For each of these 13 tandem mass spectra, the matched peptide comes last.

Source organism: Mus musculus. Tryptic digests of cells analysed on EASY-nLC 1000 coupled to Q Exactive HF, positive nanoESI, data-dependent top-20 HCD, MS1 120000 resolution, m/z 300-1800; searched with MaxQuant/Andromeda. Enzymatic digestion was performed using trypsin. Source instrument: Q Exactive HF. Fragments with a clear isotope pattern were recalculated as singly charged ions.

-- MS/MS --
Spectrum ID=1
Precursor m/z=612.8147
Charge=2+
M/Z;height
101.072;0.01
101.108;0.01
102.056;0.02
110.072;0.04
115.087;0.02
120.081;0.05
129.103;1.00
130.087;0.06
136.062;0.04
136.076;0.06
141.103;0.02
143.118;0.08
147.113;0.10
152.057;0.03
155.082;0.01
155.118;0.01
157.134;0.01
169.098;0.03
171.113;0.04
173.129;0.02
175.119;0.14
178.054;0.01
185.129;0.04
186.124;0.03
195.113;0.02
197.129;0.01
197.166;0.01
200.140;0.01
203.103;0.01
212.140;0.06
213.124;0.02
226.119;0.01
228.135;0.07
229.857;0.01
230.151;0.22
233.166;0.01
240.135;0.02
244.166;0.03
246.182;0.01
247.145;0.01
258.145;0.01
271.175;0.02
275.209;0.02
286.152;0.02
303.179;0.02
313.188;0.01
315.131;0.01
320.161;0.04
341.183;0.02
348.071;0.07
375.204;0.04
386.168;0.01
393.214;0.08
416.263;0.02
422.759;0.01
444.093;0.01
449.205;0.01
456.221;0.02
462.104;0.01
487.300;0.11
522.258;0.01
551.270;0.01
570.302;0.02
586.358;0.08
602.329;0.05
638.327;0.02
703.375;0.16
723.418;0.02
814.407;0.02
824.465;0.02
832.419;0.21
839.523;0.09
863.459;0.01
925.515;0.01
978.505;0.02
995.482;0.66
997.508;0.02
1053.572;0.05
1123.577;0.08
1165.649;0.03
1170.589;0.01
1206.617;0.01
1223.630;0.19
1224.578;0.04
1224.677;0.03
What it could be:
* TKYETDAIQR, 99%
Mods: none | Calculated monoisotopic mass: 1223.6146 Da | Bonds covered: 9 of 9 | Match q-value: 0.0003
Peak assignments:
- 101.072: Imm-Q
- 101.108: Imm-K
- 102.056: Imm-E
- 136.076: Imm-Y
- 157.134: internal-AI-CO
- 175.119: y1
- 185.129: internal-AI
- 212.140: b2-H2O
- 213.124: b2-NH3
- 230.151: b2
- 286.152: y2-NH3
- 303.179: y2
- 313.188: internal-AIQ
- 375.204: b3-H2O
- 393.214: b3
- 416.263: y3
- 487.300: y4
- 522.258: b4
- 602.329: y5
- 703.375: y6
- 814.407: y7-H2O
- 832.419: y7
- 995.482: y8
- 1123.577: y9

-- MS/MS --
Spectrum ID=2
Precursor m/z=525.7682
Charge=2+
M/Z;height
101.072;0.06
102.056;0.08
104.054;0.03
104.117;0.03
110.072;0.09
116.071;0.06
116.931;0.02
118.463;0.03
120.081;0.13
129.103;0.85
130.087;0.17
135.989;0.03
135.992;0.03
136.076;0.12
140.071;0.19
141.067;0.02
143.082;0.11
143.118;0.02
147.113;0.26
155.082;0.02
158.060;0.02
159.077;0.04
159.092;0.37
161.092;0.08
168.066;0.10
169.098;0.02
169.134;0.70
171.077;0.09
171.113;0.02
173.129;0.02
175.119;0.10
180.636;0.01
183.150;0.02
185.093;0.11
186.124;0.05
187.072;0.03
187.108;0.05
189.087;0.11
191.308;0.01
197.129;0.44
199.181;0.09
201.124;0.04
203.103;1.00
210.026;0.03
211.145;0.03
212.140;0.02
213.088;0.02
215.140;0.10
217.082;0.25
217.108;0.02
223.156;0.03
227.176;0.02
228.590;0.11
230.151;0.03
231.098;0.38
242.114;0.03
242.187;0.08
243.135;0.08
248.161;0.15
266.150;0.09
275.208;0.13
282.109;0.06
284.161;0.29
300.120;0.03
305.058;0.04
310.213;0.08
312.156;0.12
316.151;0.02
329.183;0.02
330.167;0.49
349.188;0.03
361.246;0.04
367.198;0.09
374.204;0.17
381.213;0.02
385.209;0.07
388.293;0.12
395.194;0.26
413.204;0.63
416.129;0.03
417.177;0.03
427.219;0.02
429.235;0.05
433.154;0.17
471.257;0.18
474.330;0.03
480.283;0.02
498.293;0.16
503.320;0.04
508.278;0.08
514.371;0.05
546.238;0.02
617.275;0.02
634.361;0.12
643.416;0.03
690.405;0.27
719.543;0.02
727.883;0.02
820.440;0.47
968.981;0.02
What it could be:
* TEWMDLKK, 99%
Mods: none | Calculated monoisotopic mass: 1049.5216 Da | Bonds covered: 6 of 7 | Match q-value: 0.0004 | Protein match: La-related protein 7 (Larp7, Q05CL8) | Protein's organism: Mus musculus
Peak assignments:
- 102.056: Imm-E
- 104.054: Imm-M
- 129.103: y1-H2O
- 130.087: y1-NH3
- 147.113: y1
- 159.092: Imm-W
- 203.103: a2
- 213.088: b2-H2O
- 231.098: b2
- 275.208: y2
- 388.293: y3
- 417.177: b3
- 433.154: internal-WMD
- 503.320: y4
- 546.238: internal-WMDL
- 634.361: y5
- 820.440: y6

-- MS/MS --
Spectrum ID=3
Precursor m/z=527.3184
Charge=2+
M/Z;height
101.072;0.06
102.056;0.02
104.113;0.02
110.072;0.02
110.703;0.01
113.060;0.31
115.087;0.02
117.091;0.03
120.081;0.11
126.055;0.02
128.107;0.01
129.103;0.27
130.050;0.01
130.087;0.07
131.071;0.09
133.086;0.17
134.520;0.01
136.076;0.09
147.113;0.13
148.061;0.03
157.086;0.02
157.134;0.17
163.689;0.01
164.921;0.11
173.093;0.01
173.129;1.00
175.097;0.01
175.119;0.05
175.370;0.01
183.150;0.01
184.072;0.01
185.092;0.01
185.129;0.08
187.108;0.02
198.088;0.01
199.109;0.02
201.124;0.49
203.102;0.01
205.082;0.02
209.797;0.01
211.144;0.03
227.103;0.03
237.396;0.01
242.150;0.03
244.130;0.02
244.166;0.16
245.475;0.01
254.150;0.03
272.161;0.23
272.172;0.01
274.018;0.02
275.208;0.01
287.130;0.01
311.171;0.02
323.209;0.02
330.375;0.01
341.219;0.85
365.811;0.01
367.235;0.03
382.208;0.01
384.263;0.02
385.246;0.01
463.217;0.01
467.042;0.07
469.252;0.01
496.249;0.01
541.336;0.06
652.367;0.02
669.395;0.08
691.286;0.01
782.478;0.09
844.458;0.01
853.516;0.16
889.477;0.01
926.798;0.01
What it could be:
* SLALQSLPPK, 99%
Mods: none | Calculated monoisotopic mass: 1052.6230 Da | Bonds covered: 7 of 9 | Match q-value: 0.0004 | Protein match: FLYWCH-type zinc finger-containing protein 1 (Flywch1, Q8CI03) | Protein's organism: Mus musculus
Peak assignments:
- 101.072: Imm-Q
- 129.103: y1-H2O
- 130.087: y1-NH3
- 147.113: y1
- 157.134: internal-LA-CO
- 173.129: a2
- 183.150: internal-LP-CO
- 185.129: internal-LA
- 201.124: b2
- 211.144: internal-LP
- 242.150: internal-LQ
- 244.166: y2
- 254.150: b3-H2O
- 272.161: b3
- 323.209: y3-H2O
- 341.219: y3
- 367.235: b4-H2O
- 385.246: b4
- 541.336: y5
- 652.367: y6-NH3
- 669.395: y6
- 782.478: y7
- 853.516: y8

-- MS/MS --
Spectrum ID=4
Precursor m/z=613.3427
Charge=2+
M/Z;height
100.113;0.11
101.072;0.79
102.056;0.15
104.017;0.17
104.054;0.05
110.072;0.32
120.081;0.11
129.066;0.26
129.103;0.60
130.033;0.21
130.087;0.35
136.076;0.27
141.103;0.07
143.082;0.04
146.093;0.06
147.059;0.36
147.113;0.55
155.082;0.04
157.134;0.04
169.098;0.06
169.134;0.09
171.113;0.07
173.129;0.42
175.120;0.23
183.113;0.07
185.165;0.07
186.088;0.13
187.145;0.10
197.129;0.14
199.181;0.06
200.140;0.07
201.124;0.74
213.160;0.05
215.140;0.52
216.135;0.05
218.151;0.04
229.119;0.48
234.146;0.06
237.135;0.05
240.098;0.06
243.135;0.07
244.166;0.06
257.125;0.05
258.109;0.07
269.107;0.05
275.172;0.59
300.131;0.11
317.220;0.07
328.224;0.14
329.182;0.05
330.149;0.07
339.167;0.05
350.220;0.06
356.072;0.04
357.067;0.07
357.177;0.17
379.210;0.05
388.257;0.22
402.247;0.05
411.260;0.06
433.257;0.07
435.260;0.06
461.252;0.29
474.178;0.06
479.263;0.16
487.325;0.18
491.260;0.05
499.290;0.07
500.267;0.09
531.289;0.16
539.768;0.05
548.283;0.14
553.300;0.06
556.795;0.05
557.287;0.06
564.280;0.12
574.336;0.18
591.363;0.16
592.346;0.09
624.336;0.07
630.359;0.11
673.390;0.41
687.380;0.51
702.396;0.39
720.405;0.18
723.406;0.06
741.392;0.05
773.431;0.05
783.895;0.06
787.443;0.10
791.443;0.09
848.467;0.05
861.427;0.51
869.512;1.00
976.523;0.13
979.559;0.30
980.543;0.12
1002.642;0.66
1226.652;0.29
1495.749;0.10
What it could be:
* VEQPVGEGLAVK, 95%
Mods: none | Calculated monoisotopic mass: 1224.6714 Da | Bonds covered: 6 of 11 | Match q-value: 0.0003 | Protein match: Lysine-rich nucleolar protein 1 (Knop1, Q9Z2Q2) | Protein's organism: Mus musculus
Peak assignments:
- 101.072: Imm-Q
- 102.056: Imm-E
- 129.103: y1-H2O
- 130.087: y1-NH3
- 147.113: y1
- 201.124: a2
- 229.119: b2
- 317.220: y3
- 329.182: a3
- 339.167: b3-H2O
- 357.177: b3
- 435.260: y9++
- 487.325: y5
- 499.290: y10++
- 553.300: b5
- 673.390: y7
- 869.512: y9
- 979.559: y10-H2O
- 980.543: y10-NH3

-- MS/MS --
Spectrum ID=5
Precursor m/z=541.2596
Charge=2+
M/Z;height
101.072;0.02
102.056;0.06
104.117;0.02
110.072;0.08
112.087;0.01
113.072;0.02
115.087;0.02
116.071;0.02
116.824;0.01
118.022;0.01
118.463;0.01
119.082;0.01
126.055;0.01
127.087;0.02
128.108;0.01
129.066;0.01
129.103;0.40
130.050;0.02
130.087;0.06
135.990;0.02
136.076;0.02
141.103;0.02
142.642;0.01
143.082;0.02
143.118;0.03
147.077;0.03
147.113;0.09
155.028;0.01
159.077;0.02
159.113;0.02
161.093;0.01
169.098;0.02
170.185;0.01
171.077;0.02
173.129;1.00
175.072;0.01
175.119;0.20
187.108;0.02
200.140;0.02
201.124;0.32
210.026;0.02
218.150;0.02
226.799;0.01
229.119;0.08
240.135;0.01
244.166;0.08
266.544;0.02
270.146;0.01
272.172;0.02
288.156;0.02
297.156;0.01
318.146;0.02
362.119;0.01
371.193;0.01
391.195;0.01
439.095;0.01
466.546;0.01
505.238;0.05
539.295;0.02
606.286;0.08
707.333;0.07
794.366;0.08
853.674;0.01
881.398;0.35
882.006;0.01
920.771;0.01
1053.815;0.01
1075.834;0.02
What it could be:
* SLSSTTNTDR, 99%
Mods: none | Calculated monoisotopic mass: 1080.5047 Da | Bonds covered: 7 of 9 | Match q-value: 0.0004 | Protein match: DBF4-type zinc finger-containing protein 2 homolog (Zdbf2, Q5SS00) | Protein's organism: Mus musculus
Peak assignments:
- 112.087: Imm-R-NH3
- 147.077: internal-SS-CO
- 173.129: a2
- 175.072: internal-SS
- 175.119: y1
- 201.124: b2
- 270.146: b3-H2O
- 288.156: b3
- 391.195: y3
- 505.238: y4
- 606.286: y5
- 707.333: y6
- 794.366: y7
- 881.398: y8

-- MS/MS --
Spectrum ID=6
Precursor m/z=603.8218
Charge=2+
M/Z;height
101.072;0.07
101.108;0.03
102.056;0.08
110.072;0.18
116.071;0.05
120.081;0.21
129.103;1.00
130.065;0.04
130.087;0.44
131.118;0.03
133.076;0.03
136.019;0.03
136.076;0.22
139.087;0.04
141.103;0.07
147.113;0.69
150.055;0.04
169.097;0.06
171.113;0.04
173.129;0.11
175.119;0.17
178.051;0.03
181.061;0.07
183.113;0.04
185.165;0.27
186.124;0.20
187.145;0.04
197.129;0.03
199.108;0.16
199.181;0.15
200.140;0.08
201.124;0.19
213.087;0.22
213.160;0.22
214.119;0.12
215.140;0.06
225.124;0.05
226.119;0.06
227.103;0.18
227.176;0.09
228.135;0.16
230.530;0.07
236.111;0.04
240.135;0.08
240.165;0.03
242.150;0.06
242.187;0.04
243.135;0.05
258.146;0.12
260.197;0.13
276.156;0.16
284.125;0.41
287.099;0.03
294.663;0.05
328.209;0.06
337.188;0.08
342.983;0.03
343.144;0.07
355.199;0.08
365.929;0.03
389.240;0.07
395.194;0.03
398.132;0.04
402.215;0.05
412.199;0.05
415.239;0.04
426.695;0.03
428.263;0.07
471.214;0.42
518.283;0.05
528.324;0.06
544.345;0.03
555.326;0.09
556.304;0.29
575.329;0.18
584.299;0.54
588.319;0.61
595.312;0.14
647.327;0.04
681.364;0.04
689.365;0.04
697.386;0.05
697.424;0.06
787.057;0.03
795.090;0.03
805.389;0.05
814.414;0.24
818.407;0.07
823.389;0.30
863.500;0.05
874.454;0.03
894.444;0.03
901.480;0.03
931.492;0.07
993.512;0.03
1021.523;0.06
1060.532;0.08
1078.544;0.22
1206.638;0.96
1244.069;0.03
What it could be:
* KGFNLEELEK, 99%
Mods: none | Calculated monoisotopic mass: 1205.6292 Da | Bonds covered: 8 of 9 | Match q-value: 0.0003 | Protein match: Guanine nucleotide-binding protein-like 3 (Gnl3, Q8CI11) | Protein's organism: Mus musculus
Peak assignments:
- 101.108: a1
- 102.056: Imm-E
- 120.081: Imm-F
- 129.103: y1-H2O
- 130.087: y1-NH3
- 147.113: y1
- 169.097: b2-NH3
- 186.124: b2
- 258.146: y2-H2O
- 276.156: y2
- 389.240: y3
- 518.283: y4
- 595.312: prec-NH3++
- 647.327: y5
- 689.365: b6
- 818.407: b7
- 874.454: y7
- 931.492: b8
- 1021.523: y8
- 1060.532: b9
- 1078.544: y9
- 1206.638: prec

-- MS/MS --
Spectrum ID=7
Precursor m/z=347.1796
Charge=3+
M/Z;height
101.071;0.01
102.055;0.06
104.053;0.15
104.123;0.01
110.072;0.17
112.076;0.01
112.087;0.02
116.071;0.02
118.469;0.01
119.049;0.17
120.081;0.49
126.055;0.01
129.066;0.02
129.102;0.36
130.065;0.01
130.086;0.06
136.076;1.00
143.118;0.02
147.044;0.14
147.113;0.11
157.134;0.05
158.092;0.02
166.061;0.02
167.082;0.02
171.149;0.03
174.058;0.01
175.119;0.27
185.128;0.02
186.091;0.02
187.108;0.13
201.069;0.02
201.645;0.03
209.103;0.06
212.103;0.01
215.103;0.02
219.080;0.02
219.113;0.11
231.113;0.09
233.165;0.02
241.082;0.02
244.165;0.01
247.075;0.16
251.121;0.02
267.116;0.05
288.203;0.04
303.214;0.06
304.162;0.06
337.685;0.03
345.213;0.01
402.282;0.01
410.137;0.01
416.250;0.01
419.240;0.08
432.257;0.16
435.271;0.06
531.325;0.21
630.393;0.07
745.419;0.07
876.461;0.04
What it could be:
* YMDVVKER, 99%
Mods: none | Calculated monoisotopic mass: 1038.5168 Da | Bonds covered: 7 of 7 | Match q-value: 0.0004 | Protein match: ATP-dependent RNA helicase DDX24 (Ddx24, Q9ESV0) | Protein's organism: Mus musculus
Peak assignments:
- 102.055: Imm-E
- 104.053: Imm-M
- 112.087: Imm-R-NH3
- 136.076: Imm-Y
- 158.092: y1-NH3
- 175.119: y1
- 187.108: internal-DV-CO
- 215.103: internal-DV
- 219.080: internal-MD-CO
- 247.075: internal-MD
- 267.116: a2
- 304.162: y2
- 410.137: b3
- 432.257: y3
- 531.325: y4
- 630.393: y5
- 745.419: y6
- 876.461: y7

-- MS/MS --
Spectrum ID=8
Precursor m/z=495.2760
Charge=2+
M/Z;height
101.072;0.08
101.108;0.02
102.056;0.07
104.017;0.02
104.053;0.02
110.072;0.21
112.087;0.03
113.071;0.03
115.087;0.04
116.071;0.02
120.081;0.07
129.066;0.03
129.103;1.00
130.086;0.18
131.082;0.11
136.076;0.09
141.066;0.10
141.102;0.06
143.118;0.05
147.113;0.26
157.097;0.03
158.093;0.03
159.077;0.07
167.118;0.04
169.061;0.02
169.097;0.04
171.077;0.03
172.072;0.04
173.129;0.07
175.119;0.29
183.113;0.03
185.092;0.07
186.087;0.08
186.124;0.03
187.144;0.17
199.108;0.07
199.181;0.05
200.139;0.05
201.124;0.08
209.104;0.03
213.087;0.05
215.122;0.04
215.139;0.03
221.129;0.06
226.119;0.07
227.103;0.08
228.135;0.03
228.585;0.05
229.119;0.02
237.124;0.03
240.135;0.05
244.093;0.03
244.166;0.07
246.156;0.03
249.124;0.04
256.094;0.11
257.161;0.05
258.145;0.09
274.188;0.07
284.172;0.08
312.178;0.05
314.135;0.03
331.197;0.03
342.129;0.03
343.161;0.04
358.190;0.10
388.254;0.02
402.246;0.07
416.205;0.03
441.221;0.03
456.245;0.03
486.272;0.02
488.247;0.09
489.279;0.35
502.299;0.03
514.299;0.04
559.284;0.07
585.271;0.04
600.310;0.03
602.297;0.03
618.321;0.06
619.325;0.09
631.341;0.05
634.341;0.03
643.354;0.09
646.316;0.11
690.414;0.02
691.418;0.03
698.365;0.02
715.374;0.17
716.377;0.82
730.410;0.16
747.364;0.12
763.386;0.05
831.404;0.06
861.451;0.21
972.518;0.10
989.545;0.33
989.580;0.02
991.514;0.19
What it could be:
* KMVENLQK, 99%
Mods: none | Calculated monoisotopic mass: 988.5376 Da | Bonds covered: 7 of 7 | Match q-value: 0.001 | Protein match: TATA box-binding protein-associated factor RNA polymerase I subunit B (Taf1b, P97358) | Protein's organism: Mus musculus
Peak assignments:
- 101.072: Imm-Q
- 101.108: a1
- 102.056: Imm-E
- 104.053: Imm-M
- 129.103: y1-H2O
- 130.086: y1-NH3
- 147.113: y1
- 257.161: y2-H2O
- 258.145: y2-NH3
- 358.190: b6++
- 388.254: y3
- 486.272: prec-H2O++
- 502.299: y4
- 585.271: b5-NH3
- 602.297: b5
- 631.341: y5
- 715.374: b6
- 730.410: y6
- 861.451: y7
- 989.545: prec

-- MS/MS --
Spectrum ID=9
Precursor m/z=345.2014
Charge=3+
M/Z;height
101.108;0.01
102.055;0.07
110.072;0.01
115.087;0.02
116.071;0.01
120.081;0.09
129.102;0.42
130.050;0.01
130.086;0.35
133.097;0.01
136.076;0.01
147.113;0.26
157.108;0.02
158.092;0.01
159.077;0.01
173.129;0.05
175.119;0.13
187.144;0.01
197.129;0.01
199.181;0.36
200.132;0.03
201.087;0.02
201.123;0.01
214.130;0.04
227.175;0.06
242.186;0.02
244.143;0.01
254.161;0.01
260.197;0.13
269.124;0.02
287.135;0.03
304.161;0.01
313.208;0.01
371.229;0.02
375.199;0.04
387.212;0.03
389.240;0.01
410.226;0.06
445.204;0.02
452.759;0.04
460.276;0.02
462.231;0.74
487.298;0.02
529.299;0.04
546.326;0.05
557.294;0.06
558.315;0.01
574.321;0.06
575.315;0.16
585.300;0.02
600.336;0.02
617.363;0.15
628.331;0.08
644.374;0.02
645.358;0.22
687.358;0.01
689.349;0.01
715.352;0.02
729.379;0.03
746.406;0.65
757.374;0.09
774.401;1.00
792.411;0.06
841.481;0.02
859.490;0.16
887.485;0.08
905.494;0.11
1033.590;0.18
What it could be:
* RRNFAELK, 99%
Mods: none | Calculated monoisotopic mass: 1032.5829 Da | Bonds covered: 6 of 7 | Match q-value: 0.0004 | Protein match: Large ribosomal subunit protein uL30 (Rpl7, P14148) | Protein's organism: Mus musculus
Peak assignments:
- 101.108: Imm-K
- 102.055: Imm-E
- 120.081: Imm-F
- 129.102: y1-H2O
- 130.086: y1-NH3
- 147.113: y1
- 157.108: b2++
- 201.087: internal-AE
- 214.130: b3++
- 242.186: y2-H2O
- 260.197: y2
- 313.208: b2
- 371.229: y3-H2O
- 389.240: y3
- 410.226: b3-NH3
- 460.276: y4
- 546.326: a4
- 557.294: b4-NH3
- 574.321: b4
- 617.363: a5
- 628.331: b5-NH3
- 645.358: b5
- 746.406: a6
- 757.374: b6-NH3
- 774.401: b6
- 859.490: a7
- 887.485: b7
- 1033.590: prec

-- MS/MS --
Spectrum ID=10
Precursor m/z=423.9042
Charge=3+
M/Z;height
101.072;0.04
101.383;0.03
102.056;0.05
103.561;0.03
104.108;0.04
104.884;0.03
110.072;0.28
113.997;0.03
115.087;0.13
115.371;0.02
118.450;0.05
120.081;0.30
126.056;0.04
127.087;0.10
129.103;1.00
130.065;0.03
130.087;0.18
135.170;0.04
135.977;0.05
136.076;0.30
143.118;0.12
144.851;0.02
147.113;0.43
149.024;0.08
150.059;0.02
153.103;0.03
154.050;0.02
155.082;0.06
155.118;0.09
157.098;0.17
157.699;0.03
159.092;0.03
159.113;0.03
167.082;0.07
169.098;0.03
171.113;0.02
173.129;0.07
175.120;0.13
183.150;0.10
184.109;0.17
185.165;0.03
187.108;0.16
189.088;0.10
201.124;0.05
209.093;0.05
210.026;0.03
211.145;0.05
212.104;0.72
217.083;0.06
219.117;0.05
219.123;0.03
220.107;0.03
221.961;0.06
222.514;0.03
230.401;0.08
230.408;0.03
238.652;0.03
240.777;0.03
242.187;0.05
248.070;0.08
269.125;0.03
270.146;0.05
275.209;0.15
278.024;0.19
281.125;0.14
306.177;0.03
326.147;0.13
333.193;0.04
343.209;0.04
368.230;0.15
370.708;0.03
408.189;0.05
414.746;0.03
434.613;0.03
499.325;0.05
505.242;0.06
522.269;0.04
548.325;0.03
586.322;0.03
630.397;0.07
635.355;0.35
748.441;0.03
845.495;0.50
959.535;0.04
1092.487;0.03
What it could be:
* VGGPNPLSC[+57.0215]LKK, 99%
Mods: carbamidomethylation on C9 | Calculated monoisotopic mass: 1268.6911 Da | Bonds covered: 8 of 11 | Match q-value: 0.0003 | Protein match: rRNA-processing protein UTP23 homolog (Utp23, Q9CX11) | Protein's organism: Mus musculus
Peak assignments:
- 129.103: a2
- 130.087: y1-NH3
- 147.113: y1
- 157.098: b2
- 212.104: internal-GGP
- 269.125: internal-GPN
- 275.209: y2
- 326.147: internal-GGPN
- 408.189: b5-NH3
- 505.242: b6-NH3
- 522.269: b6
- 548.325: y4
- 635.355: b7
- 748.441: y6
- 845.495: y7
- 959.535: y8

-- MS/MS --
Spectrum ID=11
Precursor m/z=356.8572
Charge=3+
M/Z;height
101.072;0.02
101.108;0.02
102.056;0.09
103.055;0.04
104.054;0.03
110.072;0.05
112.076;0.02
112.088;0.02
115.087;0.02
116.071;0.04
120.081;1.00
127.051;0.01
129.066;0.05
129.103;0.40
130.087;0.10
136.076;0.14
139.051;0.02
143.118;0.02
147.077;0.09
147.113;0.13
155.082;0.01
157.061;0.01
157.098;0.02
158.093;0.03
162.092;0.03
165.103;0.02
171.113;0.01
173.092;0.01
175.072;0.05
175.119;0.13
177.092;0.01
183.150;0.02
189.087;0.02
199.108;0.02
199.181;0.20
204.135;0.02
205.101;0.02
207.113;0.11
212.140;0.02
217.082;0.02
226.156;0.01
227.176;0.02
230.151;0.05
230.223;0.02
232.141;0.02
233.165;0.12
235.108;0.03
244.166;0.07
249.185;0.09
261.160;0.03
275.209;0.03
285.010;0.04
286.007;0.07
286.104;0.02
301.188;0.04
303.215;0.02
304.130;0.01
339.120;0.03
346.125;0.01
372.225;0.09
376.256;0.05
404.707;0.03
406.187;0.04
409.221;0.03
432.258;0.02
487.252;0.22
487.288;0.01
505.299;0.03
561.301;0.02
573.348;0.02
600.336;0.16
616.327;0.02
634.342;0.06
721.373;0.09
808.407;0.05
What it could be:
* LFSSEETKK, 99%
Mods: none | Calculated monoisotopic mass: 1067.5499 Da | Bonds covered: 7 of 8 | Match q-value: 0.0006 | Protein match: ATP-dependent RNA helicase DDX24 (Ddx24, Q9ESV0) | Protein's organism: Mus musculus
Peak assignments:
- 101.108: Imm-K
- 102.056: Imm-E
- 120.081: Imm-F
- 129.103: y1-H2O
- 130.087: y1-NH3
- 147.113: y1
- 233.165: a2
- 261.160: b2
- 275.209: y2
- 346.125: internal-SEE
- 376.256: y3
- 404.707: y7++
- 487.288: y4-H2O
- 505.299: y4
- 616.327: y5-H2O
- 634.342: y5
- 721.373: y6
- 808.407: y7

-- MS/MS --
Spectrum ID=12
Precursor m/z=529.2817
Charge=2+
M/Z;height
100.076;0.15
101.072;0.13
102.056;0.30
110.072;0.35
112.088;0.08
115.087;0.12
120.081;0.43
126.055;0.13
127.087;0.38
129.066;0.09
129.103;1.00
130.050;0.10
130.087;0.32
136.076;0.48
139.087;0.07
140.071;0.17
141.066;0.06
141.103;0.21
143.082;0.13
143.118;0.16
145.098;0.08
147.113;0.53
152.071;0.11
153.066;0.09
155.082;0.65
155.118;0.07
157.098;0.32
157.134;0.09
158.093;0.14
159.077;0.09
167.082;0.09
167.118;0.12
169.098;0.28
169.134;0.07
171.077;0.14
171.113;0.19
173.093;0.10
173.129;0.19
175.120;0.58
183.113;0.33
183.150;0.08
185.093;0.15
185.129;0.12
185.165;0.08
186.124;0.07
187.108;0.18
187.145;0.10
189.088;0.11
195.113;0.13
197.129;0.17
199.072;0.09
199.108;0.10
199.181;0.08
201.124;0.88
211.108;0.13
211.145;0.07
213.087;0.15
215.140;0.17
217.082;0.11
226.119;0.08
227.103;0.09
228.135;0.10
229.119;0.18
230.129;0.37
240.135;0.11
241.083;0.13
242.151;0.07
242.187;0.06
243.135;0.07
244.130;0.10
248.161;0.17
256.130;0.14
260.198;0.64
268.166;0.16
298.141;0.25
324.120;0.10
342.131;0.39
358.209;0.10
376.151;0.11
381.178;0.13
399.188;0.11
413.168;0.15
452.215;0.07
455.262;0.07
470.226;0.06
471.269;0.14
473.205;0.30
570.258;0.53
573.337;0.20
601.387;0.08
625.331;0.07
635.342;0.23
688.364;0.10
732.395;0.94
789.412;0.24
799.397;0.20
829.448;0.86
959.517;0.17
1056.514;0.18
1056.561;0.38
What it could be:
* EVPPPYDIK, 98%
Mods: none | Calculated monoisotopic mass: 1056.5492 Da | Bonds covered: 5 of 8 | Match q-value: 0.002 | Protein match: E3 ubiquitin-protein ligase RBBP6 (Rbbp6, P97868) | Protein's organism: Mus musculus
Peak assignments:
- 102.056: a1
- 129.103: y1-H2O
- 130.087: y1-NH3
- 136.076: Imm-Y
- 147.113: y1
- 201.124: a2
- 211.108: b2-H2O
- 229.119: b2
- 242.187: y2-H2O
- 260.198: y2
- 376.151: internal-PYD
- 473.205: internal-PPYD
- 570.258: internal-PPPYD
- 635.342: y5
- 732.395: y6
- 829.448: y7

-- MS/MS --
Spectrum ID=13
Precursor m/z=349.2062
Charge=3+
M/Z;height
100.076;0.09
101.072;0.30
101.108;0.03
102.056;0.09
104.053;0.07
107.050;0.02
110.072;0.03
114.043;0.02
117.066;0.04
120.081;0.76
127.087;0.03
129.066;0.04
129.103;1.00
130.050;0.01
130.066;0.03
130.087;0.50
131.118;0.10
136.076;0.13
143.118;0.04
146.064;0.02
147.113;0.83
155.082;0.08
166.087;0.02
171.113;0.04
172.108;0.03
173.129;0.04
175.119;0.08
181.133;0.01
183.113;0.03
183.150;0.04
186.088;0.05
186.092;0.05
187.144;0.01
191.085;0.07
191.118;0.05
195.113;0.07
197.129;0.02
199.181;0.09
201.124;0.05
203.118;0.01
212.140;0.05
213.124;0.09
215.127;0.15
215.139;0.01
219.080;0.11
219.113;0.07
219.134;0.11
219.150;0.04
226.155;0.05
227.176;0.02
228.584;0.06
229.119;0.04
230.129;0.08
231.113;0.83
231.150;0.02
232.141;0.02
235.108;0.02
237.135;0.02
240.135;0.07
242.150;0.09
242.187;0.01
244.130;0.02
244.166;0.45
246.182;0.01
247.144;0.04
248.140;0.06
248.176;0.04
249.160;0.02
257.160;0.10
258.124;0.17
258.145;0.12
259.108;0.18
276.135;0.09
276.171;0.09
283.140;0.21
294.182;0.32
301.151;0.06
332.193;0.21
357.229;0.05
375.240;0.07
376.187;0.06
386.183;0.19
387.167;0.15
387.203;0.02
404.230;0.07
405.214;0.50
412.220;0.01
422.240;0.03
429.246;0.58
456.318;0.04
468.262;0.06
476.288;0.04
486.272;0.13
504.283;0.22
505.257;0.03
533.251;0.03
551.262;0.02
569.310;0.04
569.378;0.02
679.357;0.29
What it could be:
* KFVEIPGQK, 99%
Mods: none | Calculated monoisotopic mass: 1044.5968 Da | Bonds covered: 6 of 8 | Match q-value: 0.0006 | Protein match: Lupus La protein homolog (Ssb, P32067) | Protein's organism: Mus musculus
Peak assignments:
- 101.072: Imm-Q
- 101.108: a1
- 102.056: Imm-E
- 120.081: Imm-F
- 129.103: y1-H2O
- 130.087: y1-NH3
- 147.113: y1
- 215.127: y4++
- 244.130: b4-NH3++
- 248.176: a2
- 257.160: y2-H2O
- 258.145: y2-NH3
- 276.171: b2
- 283.140: internal-PGQ
- 332.193: y3
- 357.229: b3-H2O
- 375.240: b3
- 376.187: internal-FVE
- 412.220: y4-NH3
- 429.246: y4
- 476.288: a4
- 486.272: b4-H2O
- 504.283: b4